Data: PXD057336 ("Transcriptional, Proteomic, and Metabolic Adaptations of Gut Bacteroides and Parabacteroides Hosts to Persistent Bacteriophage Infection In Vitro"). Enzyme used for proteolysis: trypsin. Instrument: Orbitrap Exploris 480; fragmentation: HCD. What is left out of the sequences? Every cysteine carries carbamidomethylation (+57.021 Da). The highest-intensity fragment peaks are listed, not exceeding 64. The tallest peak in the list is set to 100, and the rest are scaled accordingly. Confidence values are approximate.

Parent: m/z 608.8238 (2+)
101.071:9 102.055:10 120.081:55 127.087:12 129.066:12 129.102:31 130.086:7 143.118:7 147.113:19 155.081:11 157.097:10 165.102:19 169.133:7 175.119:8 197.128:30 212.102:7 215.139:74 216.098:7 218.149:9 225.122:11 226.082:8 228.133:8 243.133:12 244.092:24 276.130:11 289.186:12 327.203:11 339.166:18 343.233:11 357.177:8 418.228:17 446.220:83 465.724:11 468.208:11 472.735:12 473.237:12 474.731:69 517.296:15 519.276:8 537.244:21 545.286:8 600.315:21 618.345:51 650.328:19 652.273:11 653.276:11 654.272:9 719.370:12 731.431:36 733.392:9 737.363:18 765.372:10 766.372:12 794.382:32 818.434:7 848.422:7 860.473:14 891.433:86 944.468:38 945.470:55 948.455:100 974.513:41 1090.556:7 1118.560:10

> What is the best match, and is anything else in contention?
EINELTVEAAK (almost certain)

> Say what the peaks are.
102.055 -> a1; 129.102 -> y1-H2O; 130.086 -> y1-NH3; 147.113 -> y1; 215.139 -> a2; 218.149 -> y2; 225.122 -> b2-H2O; 243.133 -> b2; 289.186 -> y3; 339.166 -> b3-H2O; 357.177 -> b3; 418.228 -> y4; 468.208 -> b4-H2O; 517.296 -> y5; 600.315 -> p-NH3 2+; 618.345 -> y6; 731.431 -> y7; 860.473 -> y8; 974.513 -> y9
Likely interfering peptide: VGIGPGSICTTR (2+), giving 157.097 -> b2; 175.119 -> y1; 327.203 -> b4; 537.244 -> y4; 650.328 -> y5; 737.363 -> y6; 794.382 -> y7; 891.433 -> y8; 948.455 -> y9; 1118.560 -> y11